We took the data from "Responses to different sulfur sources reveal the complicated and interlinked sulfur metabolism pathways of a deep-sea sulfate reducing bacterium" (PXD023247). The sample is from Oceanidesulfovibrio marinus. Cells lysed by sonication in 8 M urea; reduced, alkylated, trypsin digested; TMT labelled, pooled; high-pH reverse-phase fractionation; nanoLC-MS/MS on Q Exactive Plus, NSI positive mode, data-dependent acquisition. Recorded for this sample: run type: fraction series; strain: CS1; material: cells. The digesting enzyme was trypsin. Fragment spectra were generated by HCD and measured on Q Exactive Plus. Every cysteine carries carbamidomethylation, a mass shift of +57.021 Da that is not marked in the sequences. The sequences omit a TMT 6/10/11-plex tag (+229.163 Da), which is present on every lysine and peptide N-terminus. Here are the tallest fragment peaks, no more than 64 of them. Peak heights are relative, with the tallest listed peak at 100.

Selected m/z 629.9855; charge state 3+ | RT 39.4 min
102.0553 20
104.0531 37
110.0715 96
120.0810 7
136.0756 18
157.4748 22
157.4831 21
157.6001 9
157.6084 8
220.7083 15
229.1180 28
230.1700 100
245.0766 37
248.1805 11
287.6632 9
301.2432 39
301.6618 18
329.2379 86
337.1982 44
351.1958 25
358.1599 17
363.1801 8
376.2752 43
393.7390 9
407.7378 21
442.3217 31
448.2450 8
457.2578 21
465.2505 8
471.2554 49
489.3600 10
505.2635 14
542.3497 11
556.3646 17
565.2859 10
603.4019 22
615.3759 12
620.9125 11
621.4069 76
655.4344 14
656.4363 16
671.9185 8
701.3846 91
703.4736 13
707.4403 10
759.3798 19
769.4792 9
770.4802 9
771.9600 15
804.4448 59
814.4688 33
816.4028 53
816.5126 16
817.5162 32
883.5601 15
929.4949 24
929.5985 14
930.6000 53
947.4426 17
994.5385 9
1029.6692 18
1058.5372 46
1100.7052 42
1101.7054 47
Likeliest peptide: QALFDHMGPGLEMGR - 90%
Modified residues: only the fixed ones
Molecular formula: C79[13C]4H131N22[15N]O23S2
Theoretical neutral mass: 1886.9334 Da
Precursor mass error: +0.7 ppm
Matched intensity: 28%
Backbone bonds with an ion: 6 of 14
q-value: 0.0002
Stretches of unproven order: Q1-L3, F4-D5, P9-E12, M13-R15
Fragment matches: intact tag (230.1700); imm H (110.0715); b5 (804.4448); y8 (816.4028); b6^2+ (471.2554); imm M (104.0531); imm E (102.0553); y7 (759.3798); y9 (947.4426); b3 (542.3497); b8^2+ (565.2859); y3 (363.1801); imm F (120.0810)
Probable co-eluting peptide: VINVNLK (2+, m/z 629.42): y1 (376.2752); b2 (442.3217); y2 (489.3600); b3 (556.3646); y3 (603.4019); b4 (655.4344); b5 (769.4792); y5 (816.5126); y6 (929.5985)